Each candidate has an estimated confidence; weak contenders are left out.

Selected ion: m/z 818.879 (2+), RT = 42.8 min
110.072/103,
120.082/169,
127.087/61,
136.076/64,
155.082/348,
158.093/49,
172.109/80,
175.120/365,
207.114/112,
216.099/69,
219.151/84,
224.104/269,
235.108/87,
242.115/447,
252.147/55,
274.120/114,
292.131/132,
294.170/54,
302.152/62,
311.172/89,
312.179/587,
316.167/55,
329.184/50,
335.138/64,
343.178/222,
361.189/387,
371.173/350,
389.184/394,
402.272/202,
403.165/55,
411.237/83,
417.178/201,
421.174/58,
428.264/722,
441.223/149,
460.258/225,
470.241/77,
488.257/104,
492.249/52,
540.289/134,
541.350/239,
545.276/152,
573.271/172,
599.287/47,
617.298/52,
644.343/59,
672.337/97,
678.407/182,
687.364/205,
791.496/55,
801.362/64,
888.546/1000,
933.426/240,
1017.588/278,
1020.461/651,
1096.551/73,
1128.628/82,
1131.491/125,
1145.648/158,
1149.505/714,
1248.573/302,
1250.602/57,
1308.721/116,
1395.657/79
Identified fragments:
* 175.120 = y1 +R
* 312.179 = y2 +H
* 441.223 = y3 +E
* 540.289 = y4 +V
* 687.364 = y5 +F
* 933.426 = y7 +DM
* 1020.461 = y8 +S
* 1149.505 = y9 +E
* 1248.573 = y10 +V
* 155.082 = b2 +PG
* 242.115 = b3 +S
* 389.184 = b4 +F
* 488.257 = b5 +V
* 617.298 = b6 +E
* 158.093 = y1-NH3
* 294.170 = y2-H2O
* 1131.491 = y9-H2O
* 224.104 = b3-H2O
* 371.173 = b4-H2O
* 470.241 = b5-H2O
* 599.287 = b6-H2O
* 127.087 = a2
* 361.189 = a4
* 460.258 = a5
* 207.114 = internal-SF-CO
* 235.108 = internal-SF
* 274.120 = internal-GSF-H2O
* 292.131 = internal-GSF
* 110.072 = imm(H)
* 120.082 = imm(F)
Proposed peptides: {"PGSFVESDMFVEHR": "99%"}
Molecular formula: C72H105N19O23S | Theoretical neutral mass: 1635.7351 Da | Share of listed intensity explained: 58% | Backbone bonds with an ion: 11 of 13 | From protein: Propionyl-CoA carboxylase beta chain, mitochondrial (PCCB, P05166) | Protein positions: 76-89

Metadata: Species of origin: Homo sapiens. Fragmentation was done with HCD.